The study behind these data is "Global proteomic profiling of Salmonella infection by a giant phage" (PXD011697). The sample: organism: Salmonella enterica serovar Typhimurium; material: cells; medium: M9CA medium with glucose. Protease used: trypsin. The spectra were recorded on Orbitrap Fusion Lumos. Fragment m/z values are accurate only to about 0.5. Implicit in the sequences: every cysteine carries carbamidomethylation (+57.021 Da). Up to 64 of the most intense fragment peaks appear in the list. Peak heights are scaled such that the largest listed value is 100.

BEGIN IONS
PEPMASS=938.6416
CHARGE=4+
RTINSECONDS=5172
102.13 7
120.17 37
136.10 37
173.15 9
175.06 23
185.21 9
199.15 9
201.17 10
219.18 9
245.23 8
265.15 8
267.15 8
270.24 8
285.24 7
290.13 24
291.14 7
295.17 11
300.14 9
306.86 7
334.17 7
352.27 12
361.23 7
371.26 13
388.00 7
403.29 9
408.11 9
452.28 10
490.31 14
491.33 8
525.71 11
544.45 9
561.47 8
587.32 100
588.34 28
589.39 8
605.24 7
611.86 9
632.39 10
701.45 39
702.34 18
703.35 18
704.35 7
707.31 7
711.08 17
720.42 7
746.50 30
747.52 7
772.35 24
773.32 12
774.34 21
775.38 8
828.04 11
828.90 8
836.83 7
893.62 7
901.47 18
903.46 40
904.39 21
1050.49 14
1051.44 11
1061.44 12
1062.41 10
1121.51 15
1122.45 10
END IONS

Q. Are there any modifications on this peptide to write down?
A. No, none to report.

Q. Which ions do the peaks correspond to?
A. 120.17 = immonium F, 136.10 = immonium Y, 175.06 = y1, 290.13 = y2, 352.27 = b6^2, 371.26 = b3, 403.29 = y3, 452.28 = b8^2, 490.31 = y4, 525.71 = b9^2, 561.47 = b10^2, 587.32 = y5, 588.34 = y5+i, 611.86 = b11^2, 632.39 = b5, 701.45 = y6, 702.34 = y6+i, 703.35 = b6, 704.35 = b6+i, 746.50 = b14-H2O^2 or a7, 772.35 = y7, 773.32 = y7+i, 774.34 = b7, 775.38 = b7+i, 836.83 = b15^2, 901.47 = y8, 903.46 = b8, 904.39 = b8+i, 1050.49 = b9, 1051.44 = b9+i, 1061.44 = y9, 1062.41 = y9+i, 1121.51 = b10, 1122.45 = b10+i

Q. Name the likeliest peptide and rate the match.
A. RVDTCAAEFATDTAYMYSTYEDECEANPSIDR
How sure: 0.90
Other possibilities: RVDTCAAEFATDTAYMYSTYEDECEANPSVER [0.05]